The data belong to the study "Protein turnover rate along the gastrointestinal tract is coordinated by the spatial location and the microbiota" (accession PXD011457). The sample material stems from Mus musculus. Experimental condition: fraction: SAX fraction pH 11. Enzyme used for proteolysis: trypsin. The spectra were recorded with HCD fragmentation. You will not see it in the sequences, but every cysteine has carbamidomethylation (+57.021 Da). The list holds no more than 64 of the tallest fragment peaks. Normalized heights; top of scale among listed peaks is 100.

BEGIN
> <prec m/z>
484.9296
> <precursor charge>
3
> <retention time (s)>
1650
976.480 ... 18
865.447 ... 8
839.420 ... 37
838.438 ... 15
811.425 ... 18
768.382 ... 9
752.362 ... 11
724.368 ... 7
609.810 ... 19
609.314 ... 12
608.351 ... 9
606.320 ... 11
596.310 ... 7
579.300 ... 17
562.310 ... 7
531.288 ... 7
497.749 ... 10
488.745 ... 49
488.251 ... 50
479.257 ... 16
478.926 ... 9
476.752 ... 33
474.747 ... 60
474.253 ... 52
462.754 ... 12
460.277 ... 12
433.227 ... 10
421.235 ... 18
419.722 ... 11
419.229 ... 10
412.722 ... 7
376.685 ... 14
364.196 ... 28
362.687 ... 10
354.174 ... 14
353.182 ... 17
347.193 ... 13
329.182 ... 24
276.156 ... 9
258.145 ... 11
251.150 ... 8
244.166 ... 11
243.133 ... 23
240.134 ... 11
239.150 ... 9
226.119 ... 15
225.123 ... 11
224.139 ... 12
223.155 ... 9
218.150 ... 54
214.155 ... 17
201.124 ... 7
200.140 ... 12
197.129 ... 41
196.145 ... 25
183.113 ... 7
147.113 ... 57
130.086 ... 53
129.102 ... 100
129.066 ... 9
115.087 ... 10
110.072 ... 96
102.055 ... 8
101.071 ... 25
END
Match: QLQVRCAHIEAK (90%)
Formula: C61H105N21O18S
Theoretical neutral mass: 1451.7667 Da
Share of listed intensity explained: 61%
Cleavages seen: 5 of 11
Protein match: Nucleosome assembly protein 1-like 4 (Nap1l4, Q78ZA7)
Location: 72-83
Species: Mus musculus
Order not fixed by the main ion series: Q1-L2, Q3-H8
Peak annotations: [(129.102, "y1-H2O"), (110.072, "H immonium"), (147.113, "y1"), (218.150, "y2"), (130.086, "y1-NH3"), (488.251, "b8-H2O++"), (488.745, "b8-NH3++"), (839.420, "b7-NH3"), (101.071, "a1"), (329.182, "y3-H2O"), (243.133, "int(IE)"), (609.810, "b10-NH3++"), (976.480, "b8-NH3"), (214.155, "a2"), (353.182, "b3-NH3"), (479.257, "p-NH3+++"), (838.438, "b7-H2O"), (347.193, "y3"), (200.140, "y2-H2O"), (224.139, "b2-H2O"), (460.277, "y4"), (609.314, "b10-H2O++"), (606.320, "y10++"), (419.722, "b7-H2O++"), (225.123, "b2-NH3"), (768.382, "b6-NH3"), (478.926, "p-H2O+++"), (223.155, "int(HI-CO)"), (608.351, "b5-NH3"), (251.150, "int(HI)"), (102.055, "E immonium"), (201.124, "y2-NH3")]